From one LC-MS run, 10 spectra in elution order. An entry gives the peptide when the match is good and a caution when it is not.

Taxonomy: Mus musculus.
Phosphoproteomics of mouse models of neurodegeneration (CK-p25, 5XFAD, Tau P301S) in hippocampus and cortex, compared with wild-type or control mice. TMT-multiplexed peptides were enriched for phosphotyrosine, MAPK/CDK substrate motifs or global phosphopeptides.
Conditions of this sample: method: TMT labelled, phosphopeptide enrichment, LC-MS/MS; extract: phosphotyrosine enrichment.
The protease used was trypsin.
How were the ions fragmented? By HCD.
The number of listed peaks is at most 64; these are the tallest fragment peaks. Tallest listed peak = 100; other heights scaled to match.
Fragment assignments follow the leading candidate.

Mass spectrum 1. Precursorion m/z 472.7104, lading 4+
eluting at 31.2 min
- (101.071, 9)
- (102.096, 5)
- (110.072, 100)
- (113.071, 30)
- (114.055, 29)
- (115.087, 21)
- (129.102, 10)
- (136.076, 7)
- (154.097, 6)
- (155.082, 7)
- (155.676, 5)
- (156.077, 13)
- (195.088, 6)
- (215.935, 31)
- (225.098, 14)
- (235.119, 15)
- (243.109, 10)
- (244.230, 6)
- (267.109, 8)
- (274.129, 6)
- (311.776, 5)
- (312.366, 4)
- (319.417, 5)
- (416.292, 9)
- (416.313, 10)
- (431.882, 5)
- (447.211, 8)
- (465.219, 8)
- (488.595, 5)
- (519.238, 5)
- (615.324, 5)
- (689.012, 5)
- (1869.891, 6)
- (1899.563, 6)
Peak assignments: -
First choice: unidentified

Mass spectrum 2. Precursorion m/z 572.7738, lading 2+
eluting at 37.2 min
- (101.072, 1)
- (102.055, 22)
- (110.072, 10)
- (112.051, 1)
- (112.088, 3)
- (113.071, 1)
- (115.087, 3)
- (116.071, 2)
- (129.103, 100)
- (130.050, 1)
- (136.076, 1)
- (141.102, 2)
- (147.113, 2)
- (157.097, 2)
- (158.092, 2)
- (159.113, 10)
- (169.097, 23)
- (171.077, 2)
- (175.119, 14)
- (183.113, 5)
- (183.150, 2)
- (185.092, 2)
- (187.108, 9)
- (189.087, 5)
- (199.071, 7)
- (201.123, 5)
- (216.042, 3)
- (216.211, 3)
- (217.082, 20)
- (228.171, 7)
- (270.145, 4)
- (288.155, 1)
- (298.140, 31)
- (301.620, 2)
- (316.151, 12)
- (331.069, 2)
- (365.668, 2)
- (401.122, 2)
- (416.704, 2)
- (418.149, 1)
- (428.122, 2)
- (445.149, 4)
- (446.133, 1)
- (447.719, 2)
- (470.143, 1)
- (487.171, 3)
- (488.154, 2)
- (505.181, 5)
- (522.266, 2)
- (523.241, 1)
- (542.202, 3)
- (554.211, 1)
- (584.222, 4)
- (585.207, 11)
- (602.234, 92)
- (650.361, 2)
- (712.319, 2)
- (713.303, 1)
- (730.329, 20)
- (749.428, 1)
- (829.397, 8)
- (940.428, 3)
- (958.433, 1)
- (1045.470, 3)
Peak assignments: y1 +R at 175.119; y2 +Y[+79.9663] at 418.149; y3 +S at 505.181; y4 +P at 602.234; y4++ at 301.620; y5 +K at 730.329; y5++ at 365.668; y6 +V at 829.397; y7 +E at 958.433; y8 +S at 1045.470; y8++ at 523.241; b2 +VS at 187.108; b3 +E at 316.151; y1-NH3 at 158.092; y2-NH3 at 401.122; y3-H2O at 487.171; y3-NH3 at 488.154; y4-H2O at 584.222; y4-NH3 at 585.207; y5-H2O at 712.319; y5-NH3 at 713.303; y7-H2O at 940.428; b2-H2O at 169.097; b3-H2O at 298.140; a2 at 159.113; a3 at 288.155; internal-PS-CO at 157.097; internal-PS at 185.092; internal-SE-CO at 189.087; internal-SE-H2O at 199.071; internal-SE at 217.082; internal-VK at 228.171; internal-SY[+79.9663] at 331.069; internal-PSY[+79.9663] at 428.122; immonium E at 102.055; immonium R-NH3 at 112.088; immonium Y at 136.076; immonium Y(ph) at 216.042
First choice: VSEVKPSY[+79.9663]R (0.99)
Molecular formula: C47H78N13O18P; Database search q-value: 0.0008

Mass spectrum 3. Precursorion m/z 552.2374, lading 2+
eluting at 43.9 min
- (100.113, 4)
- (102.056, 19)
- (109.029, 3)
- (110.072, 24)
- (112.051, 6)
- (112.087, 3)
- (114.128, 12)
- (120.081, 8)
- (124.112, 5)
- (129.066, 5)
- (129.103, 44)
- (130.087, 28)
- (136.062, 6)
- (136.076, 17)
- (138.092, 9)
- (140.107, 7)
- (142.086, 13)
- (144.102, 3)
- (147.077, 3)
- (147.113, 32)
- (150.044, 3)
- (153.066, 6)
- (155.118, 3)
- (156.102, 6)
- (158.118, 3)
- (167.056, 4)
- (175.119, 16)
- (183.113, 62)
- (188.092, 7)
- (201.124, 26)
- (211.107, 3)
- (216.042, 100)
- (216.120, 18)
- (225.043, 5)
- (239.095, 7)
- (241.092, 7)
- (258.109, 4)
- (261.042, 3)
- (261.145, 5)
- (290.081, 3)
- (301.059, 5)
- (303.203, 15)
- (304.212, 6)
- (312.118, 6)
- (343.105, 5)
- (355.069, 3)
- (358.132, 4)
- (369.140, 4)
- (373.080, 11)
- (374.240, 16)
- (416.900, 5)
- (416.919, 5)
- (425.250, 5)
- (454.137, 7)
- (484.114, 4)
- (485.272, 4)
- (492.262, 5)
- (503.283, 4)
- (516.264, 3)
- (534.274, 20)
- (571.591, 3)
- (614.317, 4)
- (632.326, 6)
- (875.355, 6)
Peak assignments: y1 +K at 147.113; y3 +GV at 303.203; y4 +A at 374.240; y5 +E at 503.283; y6 +E at 632.326; y7 +Y[+79.9663] at 875.355; y1-H2O at 129.103; y1-NH3 at 130.087; y5-H2O at 485.272; y6-H2O at 614.317; b2-H2O at 211.107; b3-H2O at 454.137; a1 at 102.056; a2 at 201.124; internal-EAG at 258.109; immonium Y at 136.076; immonium Y(ph) at 216.042
First choice: EVY[+79.9663]EEAGVK (0.98)
Molecular formula: C45H71N10O20P; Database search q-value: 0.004

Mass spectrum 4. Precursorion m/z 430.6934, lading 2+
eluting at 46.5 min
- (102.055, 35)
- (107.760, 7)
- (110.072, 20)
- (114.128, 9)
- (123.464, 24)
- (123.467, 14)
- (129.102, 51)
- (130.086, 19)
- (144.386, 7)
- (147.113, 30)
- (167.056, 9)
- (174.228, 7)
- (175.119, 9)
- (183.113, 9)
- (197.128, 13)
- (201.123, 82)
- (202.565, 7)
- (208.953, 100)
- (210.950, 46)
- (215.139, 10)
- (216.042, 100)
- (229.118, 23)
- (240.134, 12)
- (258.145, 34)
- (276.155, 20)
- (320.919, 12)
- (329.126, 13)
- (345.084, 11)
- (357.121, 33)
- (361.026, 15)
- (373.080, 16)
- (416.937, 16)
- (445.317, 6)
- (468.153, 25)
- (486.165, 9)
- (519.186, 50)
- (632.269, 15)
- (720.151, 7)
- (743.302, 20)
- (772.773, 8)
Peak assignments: -
First choice: unassigned

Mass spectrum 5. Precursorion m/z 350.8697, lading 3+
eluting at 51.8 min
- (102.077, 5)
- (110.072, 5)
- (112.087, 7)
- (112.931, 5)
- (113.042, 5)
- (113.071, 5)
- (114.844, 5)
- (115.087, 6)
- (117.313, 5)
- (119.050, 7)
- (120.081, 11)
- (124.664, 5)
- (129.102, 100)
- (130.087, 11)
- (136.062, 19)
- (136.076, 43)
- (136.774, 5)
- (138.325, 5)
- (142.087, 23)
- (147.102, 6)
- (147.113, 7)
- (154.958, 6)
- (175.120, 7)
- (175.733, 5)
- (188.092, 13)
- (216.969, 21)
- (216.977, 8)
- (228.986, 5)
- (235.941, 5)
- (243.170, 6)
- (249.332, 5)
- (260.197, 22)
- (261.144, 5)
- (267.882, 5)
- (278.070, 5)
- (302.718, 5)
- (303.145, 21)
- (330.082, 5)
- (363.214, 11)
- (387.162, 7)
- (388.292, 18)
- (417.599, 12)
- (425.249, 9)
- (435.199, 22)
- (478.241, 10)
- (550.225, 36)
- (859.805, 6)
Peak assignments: -
First choice: not identified

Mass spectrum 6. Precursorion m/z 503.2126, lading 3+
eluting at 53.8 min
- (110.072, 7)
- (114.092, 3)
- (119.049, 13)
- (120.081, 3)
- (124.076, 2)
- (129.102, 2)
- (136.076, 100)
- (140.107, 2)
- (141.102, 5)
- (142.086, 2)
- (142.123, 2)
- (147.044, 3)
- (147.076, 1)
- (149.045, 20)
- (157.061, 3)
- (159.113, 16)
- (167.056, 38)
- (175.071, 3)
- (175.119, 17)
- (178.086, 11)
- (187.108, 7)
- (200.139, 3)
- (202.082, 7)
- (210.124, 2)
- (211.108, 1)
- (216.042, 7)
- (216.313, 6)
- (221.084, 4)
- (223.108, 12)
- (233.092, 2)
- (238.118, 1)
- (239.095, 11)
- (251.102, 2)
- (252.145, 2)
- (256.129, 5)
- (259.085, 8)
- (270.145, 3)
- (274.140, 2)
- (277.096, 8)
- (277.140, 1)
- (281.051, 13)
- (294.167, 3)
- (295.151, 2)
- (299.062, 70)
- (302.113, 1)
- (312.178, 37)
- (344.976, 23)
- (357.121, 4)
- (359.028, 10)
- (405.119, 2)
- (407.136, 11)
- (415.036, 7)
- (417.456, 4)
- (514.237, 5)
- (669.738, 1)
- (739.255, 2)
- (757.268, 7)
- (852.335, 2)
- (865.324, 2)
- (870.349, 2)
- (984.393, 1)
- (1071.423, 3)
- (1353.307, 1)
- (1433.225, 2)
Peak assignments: y1 +R at 175.119; y2 +H at 312.178; y4 +SD at 514.237; y5 +Y[+79.9663] at 757.268; y6 +I at 870.349; y7 +N at 984.393; y8 +S at 1071.423; b2 +YS at 251.102; y2-H2O at 294.167; y2-NH3 at 295.151; y5-H2O at 739.255; y6-H2O at 852.335; b2-H2O at 233.092; a2 at 223.108; internal-SSV-H2O at 256.129; internal-SSV at 274.140; immonium H at 110.072; immonium Y at 136.076; immonium Y(ph) at 216.042
First choice: YSSVSNIY[+79.9663]SDHR (0.99)
Molecular formula: C61H91N18O25P; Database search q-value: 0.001

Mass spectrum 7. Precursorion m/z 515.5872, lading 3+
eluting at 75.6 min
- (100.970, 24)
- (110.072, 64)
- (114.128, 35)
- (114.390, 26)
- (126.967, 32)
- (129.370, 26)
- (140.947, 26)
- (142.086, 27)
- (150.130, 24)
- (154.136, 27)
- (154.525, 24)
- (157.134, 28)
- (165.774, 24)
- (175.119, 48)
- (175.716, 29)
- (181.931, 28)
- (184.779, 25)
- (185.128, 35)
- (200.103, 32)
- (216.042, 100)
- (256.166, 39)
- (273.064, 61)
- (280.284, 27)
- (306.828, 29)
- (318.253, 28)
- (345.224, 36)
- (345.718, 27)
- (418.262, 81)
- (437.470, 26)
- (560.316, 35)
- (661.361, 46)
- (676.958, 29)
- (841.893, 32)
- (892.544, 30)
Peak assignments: y1 +R at 175.119; y3 +VA at 345.224; y6 +GSA at 560.316; y7 +T at 661.361; b2 +IA at 185.128; b3 +A at 256.166; a2 at 157.134; immonium Y(ph) at 216.042
First choice: IAAAQY[+79.9663]SVTGSAVAR (0.75); alternatively IAAAQYS[+79.9663]VTGSAVAR (0.15)

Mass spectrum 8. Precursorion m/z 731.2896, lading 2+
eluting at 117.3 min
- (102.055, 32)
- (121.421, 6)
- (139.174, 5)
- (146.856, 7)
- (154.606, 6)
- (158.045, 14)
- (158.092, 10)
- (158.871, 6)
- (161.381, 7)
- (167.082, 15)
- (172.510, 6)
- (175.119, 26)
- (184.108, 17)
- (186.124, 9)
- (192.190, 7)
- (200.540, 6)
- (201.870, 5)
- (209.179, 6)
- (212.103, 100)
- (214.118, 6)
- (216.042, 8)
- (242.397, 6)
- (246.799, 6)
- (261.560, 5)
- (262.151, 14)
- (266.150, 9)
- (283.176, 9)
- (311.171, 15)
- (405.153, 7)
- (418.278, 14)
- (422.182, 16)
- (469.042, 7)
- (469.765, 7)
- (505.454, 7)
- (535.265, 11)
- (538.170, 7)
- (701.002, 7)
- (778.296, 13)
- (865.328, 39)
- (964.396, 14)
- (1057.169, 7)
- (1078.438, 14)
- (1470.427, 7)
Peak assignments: -
First choice: no confident match

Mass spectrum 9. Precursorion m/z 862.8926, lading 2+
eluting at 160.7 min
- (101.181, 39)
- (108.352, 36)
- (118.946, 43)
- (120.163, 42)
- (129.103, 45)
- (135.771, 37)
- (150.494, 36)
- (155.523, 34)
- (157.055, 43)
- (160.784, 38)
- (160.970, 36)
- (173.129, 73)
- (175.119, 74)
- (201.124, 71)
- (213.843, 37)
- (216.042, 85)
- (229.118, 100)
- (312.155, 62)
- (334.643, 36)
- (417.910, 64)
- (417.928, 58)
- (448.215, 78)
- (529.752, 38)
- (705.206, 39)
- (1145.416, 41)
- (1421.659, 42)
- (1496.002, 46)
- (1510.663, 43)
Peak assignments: -
First choice: unidentified

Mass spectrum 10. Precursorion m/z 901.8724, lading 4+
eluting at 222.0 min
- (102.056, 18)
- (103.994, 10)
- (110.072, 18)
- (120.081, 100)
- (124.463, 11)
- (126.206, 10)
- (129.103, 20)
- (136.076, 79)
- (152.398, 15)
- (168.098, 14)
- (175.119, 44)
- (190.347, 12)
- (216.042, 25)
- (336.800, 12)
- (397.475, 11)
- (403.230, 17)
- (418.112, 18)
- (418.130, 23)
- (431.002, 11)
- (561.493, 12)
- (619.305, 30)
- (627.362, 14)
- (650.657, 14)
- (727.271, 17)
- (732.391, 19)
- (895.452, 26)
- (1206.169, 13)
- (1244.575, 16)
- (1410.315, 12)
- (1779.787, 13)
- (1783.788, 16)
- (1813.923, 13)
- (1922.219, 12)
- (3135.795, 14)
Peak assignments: y1 +R at 175.119; y3 +VE at 403.230; y5 +SE at 619.305; y6 +I at 732.391; y7 +Y at 895.452; y10 +FSD at 1244.575; internal-PPC[+57.0215]EEN at 727.271; immonium E at 102.056; immonium H at 110.072; immonium F at 120.081; immonium Y at 136.076; immonium Y(ph) at 216.042
First choice: SFTHSDC[+57.0215]KSY[+79.9663]NNPPC[+57.0215]EENLFSDYISEVER (0.30); alternatively S[+79.9663]FTHSDC[+57.0215]KSYNNPPC[+57.0215]EENLFSDYISEVER (0.10); alternatively SFTHS[+79.9663]DC[+57.0215]KSYNNPPC[+57.0215]EENLFSDYISEVER (0.10); alternatively SFTHSDC[+57.0215]KS[+79.9663]YNNPPC[+57.0215]EENLFSDYISEVER (0.05)